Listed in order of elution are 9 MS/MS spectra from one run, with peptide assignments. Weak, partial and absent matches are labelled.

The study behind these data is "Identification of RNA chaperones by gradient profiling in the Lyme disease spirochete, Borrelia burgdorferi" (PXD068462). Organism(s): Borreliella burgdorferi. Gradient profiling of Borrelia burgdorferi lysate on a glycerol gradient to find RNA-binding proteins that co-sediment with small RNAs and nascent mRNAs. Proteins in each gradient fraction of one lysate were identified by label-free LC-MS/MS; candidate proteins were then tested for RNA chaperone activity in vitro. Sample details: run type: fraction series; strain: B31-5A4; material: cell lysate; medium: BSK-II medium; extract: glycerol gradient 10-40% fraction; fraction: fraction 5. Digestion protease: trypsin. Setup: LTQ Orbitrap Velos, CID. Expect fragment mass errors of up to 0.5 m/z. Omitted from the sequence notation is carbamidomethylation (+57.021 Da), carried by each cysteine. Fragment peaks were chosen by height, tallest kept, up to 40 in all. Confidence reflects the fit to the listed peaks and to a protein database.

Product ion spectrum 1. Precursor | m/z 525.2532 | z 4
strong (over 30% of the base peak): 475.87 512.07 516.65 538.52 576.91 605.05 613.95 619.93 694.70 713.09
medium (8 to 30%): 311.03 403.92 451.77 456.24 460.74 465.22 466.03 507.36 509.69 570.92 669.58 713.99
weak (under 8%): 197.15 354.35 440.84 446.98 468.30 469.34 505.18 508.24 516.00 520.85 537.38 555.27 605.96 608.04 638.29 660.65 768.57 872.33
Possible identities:
* QIEDSTSEYDKEKLQER (confidence 99%)
Organism: Borreliella burgdorferi; Measured neutral mass: 2096.984 Da; Order taken from the database: Q1-I2, Y9-R17
Peaks accounted for:
y9+++ 403.92
b4-H2O 468.30
y11+++ 475.87
y12+++ 509.69
precursor-H2O++++ 520.85
y13+++ 538.52
b5-H2O 555.27
y14+++ 576.91
y9++ 605.05
y15+++ 619.93
y10++ 669.58
y11++ 713.09
b8-H2O 872.33

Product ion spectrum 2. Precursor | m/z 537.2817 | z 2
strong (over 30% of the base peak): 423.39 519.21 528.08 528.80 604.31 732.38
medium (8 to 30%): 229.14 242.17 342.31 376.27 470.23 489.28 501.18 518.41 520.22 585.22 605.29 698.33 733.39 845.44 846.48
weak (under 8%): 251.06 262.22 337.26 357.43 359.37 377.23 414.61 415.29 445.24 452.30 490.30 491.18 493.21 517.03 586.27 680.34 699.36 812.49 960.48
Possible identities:
* LDIQDINSR (confidence 99%)
Organism: Borreliella burgdorferi; Measured neutral mass: 1072.549 Da; Order taken from the database: S8-R9
Peaks accounted for:
b2 229.14
y2 262.22
b3 342.31
y3 376.27
y3 isotope 377.23
y7++ 423.39
b4-H2O 452.30
b4 470.23
y4 489.28
y4 isotope 490.30
precursor-H2O++ 528.08
b5 585.22
y5 604.31
y5 isotope 605.29
b6-H2O 680.34
b6 698.33
b6 isotope 699.36
y6 732.38
y6 isotope 733.39
b7 812.49
y7 845.44
y7 isotope 846.48
y8 960.48

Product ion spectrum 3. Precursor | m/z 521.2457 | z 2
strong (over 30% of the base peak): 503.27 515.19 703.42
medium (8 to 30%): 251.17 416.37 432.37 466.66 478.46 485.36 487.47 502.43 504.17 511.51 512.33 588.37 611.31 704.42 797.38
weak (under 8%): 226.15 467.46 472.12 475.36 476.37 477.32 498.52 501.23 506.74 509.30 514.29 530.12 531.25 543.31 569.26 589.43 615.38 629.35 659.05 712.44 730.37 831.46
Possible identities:
* LMDIACYR (confidence 90%)
Organism: Borreliella burgdorferi; Measured neutral mass: 1040.477 Da; Order taken from the database: L1-M2, D3-I4, A5-R8
Peaks accounted for:
precursor-H2O++ 512.33
y4 569.26
y6 797.38

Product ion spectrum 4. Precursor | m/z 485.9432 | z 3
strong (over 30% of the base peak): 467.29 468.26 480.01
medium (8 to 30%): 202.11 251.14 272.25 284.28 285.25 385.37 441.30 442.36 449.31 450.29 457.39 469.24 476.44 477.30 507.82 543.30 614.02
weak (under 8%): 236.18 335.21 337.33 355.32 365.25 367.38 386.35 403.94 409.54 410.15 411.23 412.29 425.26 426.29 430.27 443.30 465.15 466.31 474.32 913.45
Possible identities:
* IDIKGTDAVTGLPR (confidence 90%)
Organism: Borreliella burgdorferi; Measured neutral mass: 1454.808 Da; Order taken from the database: I1-V9, P13-R14
Peaks accounted for:
y2 272.25
y3-H2O 367.38
y3 385.37
y4-NH3 425.26
y4 442.36
y4 isotope 443.30
b9++ 457.39
precursor-H2O+++ 480.01
b10++ 507.82
y5 543.30
b9 913.45

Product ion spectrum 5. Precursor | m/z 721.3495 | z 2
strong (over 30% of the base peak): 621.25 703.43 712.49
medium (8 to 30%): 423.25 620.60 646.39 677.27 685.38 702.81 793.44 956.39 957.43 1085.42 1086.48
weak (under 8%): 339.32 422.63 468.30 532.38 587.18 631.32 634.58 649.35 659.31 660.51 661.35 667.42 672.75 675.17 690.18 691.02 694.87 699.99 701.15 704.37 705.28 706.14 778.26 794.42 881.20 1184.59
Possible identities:
* VGTVEYFNDIER (confidence 99%)
Organism: Borreliella burgdorferi; Measured neutral mass: 1440.684 Da; Order taken from the database: V1-T3, D9-R12
Peaks accounted for:
b4-H2O 339.32
b5-H2O 468.30
y4 532.38
b6-H2O 631.32
y5 646.39
b6 649.35
precursor-H2O++ 712.49
y6 793.44
y6 isotope 794.42
y7 956.39
y7 isotope 957.43
y8 1085.42
y8 isotope 1086.48
y9 1184.59

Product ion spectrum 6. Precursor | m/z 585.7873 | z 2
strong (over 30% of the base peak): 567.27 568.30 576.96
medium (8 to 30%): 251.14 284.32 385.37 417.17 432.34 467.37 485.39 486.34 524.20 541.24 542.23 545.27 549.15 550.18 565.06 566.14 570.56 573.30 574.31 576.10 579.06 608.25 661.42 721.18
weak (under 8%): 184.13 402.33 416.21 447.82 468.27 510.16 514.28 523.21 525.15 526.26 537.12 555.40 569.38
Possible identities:
* EFYDALEVGK (confidence 80%)
Measured neutral mass: 1169.560 Da
Peaks accounted for:
y4 432.34
y8++ 447.82
b4-H2O 537.12
y5 545.27
b4 555.40
precursor-H2O++ 576.96
b5-H2O 608.25
b6-H2O 721.18

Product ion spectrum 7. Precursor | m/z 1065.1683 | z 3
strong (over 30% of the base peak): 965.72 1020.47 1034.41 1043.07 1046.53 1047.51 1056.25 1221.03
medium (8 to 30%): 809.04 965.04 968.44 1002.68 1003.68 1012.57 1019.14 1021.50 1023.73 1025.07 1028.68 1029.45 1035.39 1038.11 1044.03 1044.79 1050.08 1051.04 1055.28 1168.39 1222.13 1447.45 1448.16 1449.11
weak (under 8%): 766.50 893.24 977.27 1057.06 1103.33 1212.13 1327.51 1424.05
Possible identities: unassigned
Measured neutral mass: 3192.483 Da

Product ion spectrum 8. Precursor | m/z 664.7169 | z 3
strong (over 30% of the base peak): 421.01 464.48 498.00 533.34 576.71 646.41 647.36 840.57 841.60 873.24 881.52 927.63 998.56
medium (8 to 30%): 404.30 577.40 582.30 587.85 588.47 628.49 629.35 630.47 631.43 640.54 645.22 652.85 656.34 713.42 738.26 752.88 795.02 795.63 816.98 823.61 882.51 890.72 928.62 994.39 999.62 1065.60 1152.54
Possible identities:
* VIEQGGEPAIASPILIGVTK (confidence 90%)
Organism: Borreliella burgdorferi; Measured neutral mass: 1991.129 Da; Order taken from the database: V1-I2, E3-E7, P8-A9, P13-I14, G17-V18, T19-K20
Peaks accounted for:
y4 404.30
y8++ 421.01
y9++ 464.48
b10++ 498.00
b11++ 533.34
b12++ 576.71
y6 630.47
y13-H2O++ 631.43
y13++ 640.54
b7 713.42
b16++ 795.02
b17++ or y8-NH3 823.61
y8 840.57
y8 isotope 841.60
b18++ 873.24
b9 881.52
b9 isotope 882.51
y18++ 890.72
y9 927.63
y9 isotope 928.62
b10 994.39
y10 998.56
y10 isotope 999.62
b11 1065.60
b12 1152.54

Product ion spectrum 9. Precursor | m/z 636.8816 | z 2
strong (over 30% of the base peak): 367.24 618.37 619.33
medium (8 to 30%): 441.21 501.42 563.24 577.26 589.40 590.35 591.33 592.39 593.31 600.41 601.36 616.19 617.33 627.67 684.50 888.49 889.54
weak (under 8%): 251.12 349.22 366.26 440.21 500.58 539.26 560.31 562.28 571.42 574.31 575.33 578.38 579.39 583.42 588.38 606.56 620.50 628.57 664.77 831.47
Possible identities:
* GTLIGFPIVDIK (confidence 90%)
Organism: Borreliella burgdorferi; Measured neutral mass: 1271.749 Da; Order taken from the database: G1-L3, P7-K12
Peaks accounted for:
b4-H2O 367.24
y9++ 501.42
b6-H2O 571.42
b6 589.40
y6 684.50
y7 831.47
y8 888.49
y8 isotope 889.54